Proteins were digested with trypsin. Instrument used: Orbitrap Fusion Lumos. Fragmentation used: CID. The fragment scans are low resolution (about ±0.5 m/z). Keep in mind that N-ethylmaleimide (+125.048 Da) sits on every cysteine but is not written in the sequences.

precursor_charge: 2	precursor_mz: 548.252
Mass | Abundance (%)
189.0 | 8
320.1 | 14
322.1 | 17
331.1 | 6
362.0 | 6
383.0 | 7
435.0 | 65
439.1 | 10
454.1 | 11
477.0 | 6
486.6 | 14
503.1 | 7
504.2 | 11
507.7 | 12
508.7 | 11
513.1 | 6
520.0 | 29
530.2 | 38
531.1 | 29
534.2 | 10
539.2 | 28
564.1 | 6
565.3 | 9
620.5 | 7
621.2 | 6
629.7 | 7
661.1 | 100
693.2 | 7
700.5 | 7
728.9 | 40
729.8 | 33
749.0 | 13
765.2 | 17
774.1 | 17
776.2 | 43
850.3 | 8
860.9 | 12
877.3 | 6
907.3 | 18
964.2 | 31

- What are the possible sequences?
  1. MGMDPLEFR, probability 99%

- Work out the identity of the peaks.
  322.1 y2; 564.1 y4; 661.1 y5; 331.1 y5(2+); 776.2 y6; 907.3 y7; 454.1 y7(2+); 964.2 y8; 189.0 b2; 320.1 b3; 435.0 b4; 774.1 b7; 539.2 precursor-H2O(2+)

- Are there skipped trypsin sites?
  Missed cleavages: none.